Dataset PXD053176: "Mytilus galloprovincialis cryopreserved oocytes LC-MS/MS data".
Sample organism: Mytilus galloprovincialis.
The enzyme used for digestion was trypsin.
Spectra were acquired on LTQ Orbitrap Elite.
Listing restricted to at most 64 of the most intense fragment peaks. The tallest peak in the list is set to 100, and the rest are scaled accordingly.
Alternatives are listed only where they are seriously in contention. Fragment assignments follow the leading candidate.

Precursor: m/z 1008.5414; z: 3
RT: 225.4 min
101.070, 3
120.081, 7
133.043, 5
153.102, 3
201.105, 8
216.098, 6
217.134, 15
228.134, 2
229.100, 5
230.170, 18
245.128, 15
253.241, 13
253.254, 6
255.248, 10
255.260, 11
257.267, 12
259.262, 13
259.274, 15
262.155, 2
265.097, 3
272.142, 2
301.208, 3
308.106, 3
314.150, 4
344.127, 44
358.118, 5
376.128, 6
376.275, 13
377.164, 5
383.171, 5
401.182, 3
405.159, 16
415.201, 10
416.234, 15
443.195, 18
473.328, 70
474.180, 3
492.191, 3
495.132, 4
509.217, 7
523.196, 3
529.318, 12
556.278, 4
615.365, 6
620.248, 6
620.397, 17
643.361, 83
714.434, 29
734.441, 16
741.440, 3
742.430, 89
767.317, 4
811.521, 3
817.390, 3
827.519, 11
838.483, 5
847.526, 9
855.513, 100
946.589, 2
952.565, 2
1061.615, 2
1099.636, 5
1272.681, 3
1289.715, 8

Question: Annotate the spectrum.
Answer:
376.28	y(1)
473.33	y(2)
620.40	y(3)
734.44	y(4)
847.53	y(5)
946.59	y(6)
1061.62	y(7)
1289.72	y(9)
301.21	b(1)
416.23	b(2)
529.32	b(3)
643.36	b(4)
742.43	b(5)
855.51	b(6)
952.57	b(7)
1099.64	b(8)
1272.68	y(9)-17
838.48	b(6)-17
615.37	a(4)
714.43	a(5)
827.52	a(6)
201.11	int(PM-28)
216.10	int(SQ)
217.13	int(PF-28)
228.13	int(LN)
229.10	int(PM)
245.13	int(PF)
308.11	int(FC(+57.02))
344.13	int(PMD)
358.12	int(C(+57.02)SQ-18)
376.13	int(C(+57.02)SQ)
405.16	int(PFC(+57.02))
443.20	int(PMDV)
492.19	int(PFC(+57.02)S)
523.20	int(FC(+57.02)SQ)
556.28	int(PMDVI)
620.25	int(PFC(+57.02)SQ)
767.32	int(PFC(+57.02)SQF)
101.07	Imm-Q
120.08	Imm-F
133.04	Imm-C(cam)
230.17	tag ion

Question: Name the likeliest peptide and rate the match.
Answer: (+229.16)-ADLNVLPFC(+57.02)SQFIPMDVINFPK(+229.16) [99%]

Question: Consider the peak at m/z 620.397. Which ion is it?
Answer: The ion y(3) accounts for m/z 620.397: the last 3 residues (FPK), charge 1+.

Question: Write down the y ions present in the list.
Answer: y1, y2, y3, y4, y5, y6, y7 and y9.

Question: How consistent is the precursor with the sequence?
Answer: Calculated m/z 1008.5428 implies an error of -1.4 ppm.